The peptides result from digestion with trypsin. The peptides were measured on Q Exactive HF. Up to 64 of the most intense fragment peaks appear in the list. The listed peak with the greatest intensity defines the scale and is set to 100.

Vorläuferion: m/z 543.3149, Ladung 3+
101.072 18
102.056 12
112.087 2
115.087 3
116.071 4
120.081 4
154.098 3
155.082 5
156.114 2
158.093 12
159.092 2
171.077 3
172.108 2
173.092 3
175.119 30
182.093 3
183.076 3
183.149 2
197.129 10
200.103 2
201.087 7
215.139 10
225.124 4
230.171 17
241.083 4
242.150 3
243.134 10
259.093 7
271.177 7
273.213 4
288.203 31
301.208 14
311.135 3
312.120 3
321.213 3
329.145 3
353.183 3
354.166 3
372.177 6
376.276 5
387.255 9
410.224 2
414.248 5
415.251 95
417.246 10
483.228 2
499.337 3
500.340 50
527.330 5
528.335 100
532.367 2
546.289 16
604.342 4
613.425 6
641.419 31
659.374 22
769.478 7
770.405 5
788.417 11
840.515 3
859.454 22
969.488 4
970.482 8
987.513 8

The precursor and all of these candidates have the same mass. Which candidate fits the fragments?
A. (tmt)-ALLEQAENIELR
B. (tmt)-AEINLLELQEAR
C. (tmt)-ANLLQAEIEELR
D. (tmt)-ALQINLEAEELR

(tmt)-ANLLQAEIEELR, listed as C. Matching b and y ions: 4 for A, 2 for B, 14 for C and 7 for D.

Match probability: 0.99
Annotated peaks: b3+ 528.335, b2+ 415.251, a3+ 500.340, y2+ 288.203, b4+ 641.419, y1+ 175.119, y5+ 659.374, y7+ 859.454, imm(Q) 101.072, intact tag 230.171, y4+ 546.289, b1+ 301.208, imm(E) 102.056, y1-NH3+ 158.093, y6+ 788.417, y3+ 417.246, int(EI) 243.134, int(EI-CO) 215.139, a2+ 387.255, y8+ 987.513, y8-NH3+ 970.482, b5+ 769.478, int(EE) 259.093, y2-NH3+ 271.177, int(AE) 201.087, a4+ 613.425, int(EIE) 372.177, y6-H2O+ 770.405, int(EE-H2O) 241.083, int(EI-H2O) 225.124, a1+ 273.213, int(QAE) 329.145, int(AE-CO) 173.092, int(AE-H2O) 183.076, int(LQ) 242.150, int(EIE-H2O) 354.166, int(QAE-H2O) 311.135, b6+ 840.515, int(QA) 200.103, int(QA-CO) 172.108, imm(R-NH3) 112.087